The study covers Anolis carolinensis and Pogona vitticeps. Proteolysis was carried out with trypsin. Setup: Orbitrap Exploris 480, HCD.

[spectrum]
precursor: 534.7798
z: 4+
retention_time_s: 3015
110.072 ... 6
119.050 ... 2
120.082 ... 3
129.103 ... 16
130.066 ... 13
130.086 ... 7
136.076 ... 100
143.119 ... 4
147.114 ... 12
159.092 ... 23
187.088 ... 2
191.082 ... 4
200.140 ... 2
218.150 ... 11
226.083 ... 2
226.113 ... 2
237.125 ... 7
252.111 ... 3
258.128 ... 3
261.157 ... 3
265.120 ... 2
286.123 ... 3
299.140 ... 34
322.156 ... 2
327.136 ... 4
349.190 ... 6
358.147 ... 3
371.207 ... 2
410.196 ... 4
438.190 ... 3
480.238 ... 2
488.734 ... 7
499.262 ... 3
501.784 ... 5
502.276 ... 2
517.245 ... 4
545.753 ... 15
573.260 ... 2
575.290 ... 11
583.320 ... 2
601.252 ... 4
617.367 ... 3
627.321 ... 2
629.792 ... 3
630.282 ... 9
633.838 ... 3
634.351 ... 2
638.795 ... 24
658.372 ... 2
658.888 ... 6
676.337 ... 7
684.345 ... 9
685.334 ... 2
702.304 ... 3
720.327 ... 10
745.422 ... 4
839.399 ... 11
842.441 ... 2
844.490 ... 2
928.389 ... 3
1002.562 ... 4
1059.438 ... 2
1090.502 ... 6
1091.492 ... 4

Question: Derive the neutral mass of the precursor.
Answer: Evaluating 4 × (m/z − 1.00728) gives 2135.090 Da.

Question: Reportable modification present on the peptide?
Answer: No, none.

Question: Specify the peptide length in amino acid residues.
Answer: 18 residues.

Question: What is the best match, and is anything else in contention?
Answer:
* DRVQQGWTYSAVQDIKNK 99%

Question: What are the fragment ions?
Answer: 129.103 = y1-H2O, 130.086 = y1-NH3, 136.076 = imm(Y), 147.114 = y1, 159.092 = imm(W), 261.157 = y2, 371.207 = b3, 499.262 = b4, 501.784 = y9²⁺, 583.320 = y10²⁺, 617.367 = y5, 627.321 = b5, 633.838 = y11²⁺, 684.345 = b6, 745.422 = y6, 844.490 = y7, 1002.562 = y9

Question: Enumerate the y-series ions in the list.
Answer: y1, y2, y5, y6, y7, y9, y10 and y11.

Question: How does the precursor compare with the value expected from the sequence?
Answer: The calculated m/z is 534.7763, so the error is +6.6 ppm.